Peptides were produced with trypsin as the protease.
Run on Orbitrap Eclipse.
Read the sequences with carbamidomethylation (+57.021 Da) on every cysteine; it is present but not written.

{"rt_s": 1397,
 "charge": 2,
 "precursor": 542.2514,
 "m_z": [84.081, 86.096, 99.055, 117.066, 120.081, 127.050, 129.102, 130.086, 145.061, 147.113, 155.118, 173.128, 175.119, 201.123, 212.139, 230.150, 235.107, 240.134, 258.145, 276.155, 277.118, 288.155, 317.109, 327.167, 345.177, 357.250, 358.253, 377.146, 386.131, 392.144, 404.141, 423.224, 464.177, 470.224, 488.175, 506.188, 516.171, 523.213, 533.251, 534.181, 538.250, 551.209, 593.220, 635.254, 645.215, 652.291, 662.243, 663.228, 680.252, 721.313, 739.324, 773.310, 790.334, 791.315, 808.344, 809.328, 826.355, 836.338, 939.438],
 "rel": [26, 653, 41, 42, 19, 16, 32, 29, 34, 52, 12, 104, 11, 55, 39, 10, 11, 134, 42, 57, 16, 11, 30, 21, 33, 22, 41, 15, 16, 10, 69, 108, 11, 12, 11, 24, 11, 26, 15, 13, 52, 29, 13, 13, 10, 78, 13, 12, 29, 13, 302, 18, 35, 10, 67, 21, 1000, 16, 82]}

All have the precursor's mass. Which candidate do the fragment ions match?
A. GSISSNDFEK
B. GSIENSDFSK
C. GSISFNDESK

(A)
Series b and y, matched ions: 13 for A, 6 for B and 9 for C.

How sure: 99%
Assignments:
84.081: Imm-K-17
86.096: Imm-L/I
117.066: a2
120.081: Imm-F
127.050: b2-18
129.102: y1-18
130.086: y1-17
145.061: b2
147.113: y1
173.128: internal-SI-28
201.123: internal-SI
230.150: a3
240.134: b3-18
258.145: b3
276.155: y2
277.118: internal-FE
288.155: internal-SIS
317.109: internal-SND
327.167: b4-18
345.177: b4
377.146: internal-NDF
392.144: internal-DFE
404.141: internal-SSND
423.224: y3
464.177: internal-SNDF
470.224: y8^2+
506.188: internal-NDFE
533.251: precursor-18^2+
538.250: y4
652.291: y5
721.313: y6-18
739.324: y6
790.334: b8-18
791.315: b8-17
808.344: b8
809.328: y7-17
826.355: y7
939.438: y8